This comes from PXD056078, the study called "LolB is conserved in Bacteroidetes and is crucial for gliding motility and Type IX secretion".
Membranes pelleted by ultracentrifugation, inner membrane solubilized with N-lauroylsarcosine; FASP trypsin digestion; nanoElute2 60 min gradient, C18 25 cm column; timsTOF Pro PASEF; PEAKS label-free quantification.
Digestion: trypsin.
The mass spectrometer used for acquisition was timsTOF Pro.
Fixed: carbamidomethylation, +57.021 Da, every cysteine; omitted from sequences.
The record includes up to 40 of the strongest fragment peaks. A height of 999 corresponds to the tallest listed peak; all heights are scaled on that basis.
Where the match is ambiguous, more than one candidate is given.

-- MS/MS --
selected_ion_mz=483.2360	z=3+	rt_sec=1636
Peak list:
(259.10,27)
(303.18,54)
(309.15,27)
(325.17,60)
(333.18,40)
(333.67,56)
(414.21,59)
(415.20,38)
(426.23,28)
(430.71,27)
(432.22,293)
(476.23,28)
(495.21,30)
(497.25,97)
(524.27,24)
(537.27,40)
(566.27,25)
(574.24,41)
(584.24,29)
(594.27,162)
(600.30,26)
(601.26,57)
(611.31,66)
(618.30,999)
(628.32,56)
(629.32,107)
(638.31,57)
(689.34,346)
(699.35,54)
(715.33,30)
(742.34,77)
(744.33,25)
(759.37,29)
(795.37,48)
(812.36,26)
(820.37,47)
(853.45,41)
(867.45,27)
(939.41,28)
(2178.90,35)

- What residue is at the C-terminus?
  Arginine [R].

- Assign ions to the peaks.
  303.18 (y2 +QR), 432.22 (y3 +E), 618.30 (y4 +W), 689.34 (y5 +A), 820.37 (y6 +M), 628.32 (b5), 759.37 (b6 +M), 414.21 (y3-H2O), 415.20 (y3-NH3), 601.26 (y4-NH3), 497.25 (b4-NH3), 742.34 (b6-NH3)

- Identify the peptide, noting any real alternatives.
  QKWANMAWEQR, secure

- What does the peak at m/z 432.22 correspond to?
  m/z 432.22 represents y3, namely the last 3 residues (EQR), charge 1+.

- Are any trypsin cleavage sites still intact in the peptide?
  The chain stayed uncut after K2, which makes 1.